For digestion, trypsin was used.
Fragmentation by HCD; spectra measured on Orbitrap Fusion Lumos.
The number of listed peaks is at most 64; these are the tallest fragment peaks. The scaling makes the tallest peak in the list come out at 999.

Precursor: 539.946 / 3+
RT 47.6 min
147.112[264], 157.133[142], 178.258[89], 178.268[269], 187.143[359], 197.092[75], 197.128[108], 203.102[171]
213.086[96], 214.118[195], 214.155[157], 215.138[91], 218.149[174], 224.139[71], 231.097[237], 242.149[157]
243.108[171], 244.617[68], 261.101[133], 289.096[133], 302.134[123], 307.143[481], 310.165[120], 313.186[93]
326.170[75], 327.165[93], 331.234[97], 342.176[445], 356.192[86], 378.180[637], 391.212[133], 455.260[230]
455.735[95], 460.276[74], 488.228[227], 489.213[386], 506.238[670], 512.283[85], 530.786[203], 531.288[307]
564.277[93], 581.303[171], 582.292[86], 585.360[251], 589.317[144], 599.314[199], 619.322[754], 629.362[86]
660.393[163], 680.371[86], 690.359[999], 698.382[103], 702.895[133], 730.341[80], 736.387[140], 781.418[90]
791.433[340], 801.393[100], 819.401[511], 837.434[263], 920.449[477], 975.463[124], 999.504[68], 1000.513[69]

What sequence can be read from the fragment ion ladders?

Precursor at m/z 539.946 and 3+, hence neutral mass 1616.816 Da.

With water plus a proton (19.018) as the starting point, the y ladder from the C-terminus reads:
y1 147.112: +128.094 = K
y2 307.143: +160.031 = C(+57.02)
y3 378.180: +71.037 = A
y4 506.238: +128.058 = Q
y5 619.322: +113.084 = L/I
y6 690.359: +71.037 = A
y7 819.401: +129.042 = E
y8 920.449: +101.048 = T
From: last y ion; to: whole peptide (MH+); difference: 697.37 = residues left unassigned

b fragments, read from the N-terminus, starting with one proton (1.007):
b2 214.118: +213.111 = a mass that would fit G + R, or N + V
b3 342.176: +128.058 = Q
b4 455.260: +113.084 = L/I
b5 512.283: +57.023 = G
b6 599.314: +87.031 = S
b7 698.382: +99.068 = V
b? 999.504: +301.122 = a mass that would fit D + W

These steps get as far as [gap 213.111]QLGSVTEALQAC[+57.0215]K, leaving the gaps open. Each L may be isoleucine.

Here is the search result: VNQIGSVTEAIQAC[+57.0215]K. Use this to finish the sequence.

Gap 213.111 -> VN (213.111)
Whole peptide: calculated 1616.819 Da, measured 1616.816.

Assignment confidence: 99%
Fragment ions: 147.112 = y1 | 197.092 = b2-NH3 | 203.102 = TE-CO internal | 213.086 = TE-H2O internal | 214.118 = b2 | 214.155 = QI-CO internal | 231.097 = TE internal | 242.149 = QI internal | 243.108 = NQ internal | 302.134 = TEA internal | 307.143 = y2 | 310.165 = y5(2+) | 313.186 = AIQ internal | 342.176 = b3 | 356.192 = NQI internal | 378.180 = y3 | 455.260 = b4 | 488.228 = y4-H2O | 489.213 = y4-NH3 | 506.238 = y4 | 512.283 = b5 | 581.303 = b6-H2O | 582.292 = y11(2+) | 599.314 = b6 | 619.322 = y5 | 680.371 = b7-H2O | 690.359 = y6 | 698.382 = b7 | 781.418 = b8-H2O | 801.393 = y7-H2O | 819.401 = y7 | 920.449 = y8 | 999.504 = b10 | 1000.513 = b10 13C